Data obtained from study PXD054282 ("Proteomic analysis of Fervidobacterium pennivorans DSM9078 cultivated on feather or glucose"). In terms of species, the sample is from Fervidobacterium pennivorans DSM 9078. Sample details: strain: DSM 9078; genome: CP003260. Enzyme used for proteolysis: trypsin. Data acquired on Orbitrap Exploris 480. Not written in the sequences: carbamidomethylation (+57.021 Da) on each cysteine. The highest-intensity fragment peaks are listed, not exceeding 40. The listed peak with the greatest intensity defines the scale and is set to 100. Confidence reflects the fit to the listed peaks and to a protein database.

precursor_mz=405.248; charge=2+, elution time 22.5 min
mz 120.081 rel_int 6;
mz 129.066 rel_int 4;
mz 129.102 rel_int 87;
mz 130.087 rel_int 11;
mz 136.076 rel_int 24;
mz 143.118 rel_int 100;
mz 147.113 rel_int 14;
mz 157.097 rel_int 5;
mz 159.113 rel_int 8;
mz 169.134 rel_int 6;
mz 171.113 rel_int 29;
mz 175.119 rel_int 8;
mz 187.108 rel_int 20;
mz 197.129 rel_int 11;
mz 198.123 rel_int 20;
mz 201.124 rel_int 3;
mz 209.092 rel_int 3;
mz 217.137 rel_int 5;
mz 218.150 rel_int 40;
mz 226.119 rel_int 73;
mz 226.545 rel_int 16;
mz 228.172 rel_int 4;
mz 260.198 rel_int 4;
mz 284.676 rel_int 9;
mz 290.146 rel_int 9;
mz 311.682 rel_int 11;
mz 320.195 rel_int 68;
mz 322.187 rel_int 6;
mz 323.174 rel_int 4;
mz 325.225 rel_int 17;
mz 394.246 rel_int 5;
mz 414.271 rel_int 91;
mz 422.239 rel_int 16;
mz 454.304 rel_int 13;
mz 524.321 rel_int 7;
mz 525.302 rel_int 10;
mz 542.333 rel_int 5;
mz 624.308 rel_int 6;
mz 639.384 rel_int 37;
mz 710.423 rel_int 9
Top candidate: VGAGAPPIK 99%
Calculated monoisotopic mass: 808.4807 Da | Intensity explained: 17% | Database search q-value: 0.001 | Protein match: Glycosylase (Ferpe_1715, H9UE28) | Protein's organism: Fervidobacterium pennivorans | Order taken from the database: A3-A5
Annotation: a2 129.10 | y1-NH3 130.09 | y1 147.11 | b2 157.10 | y2 260.20 | y4 454.30 | y8 710.42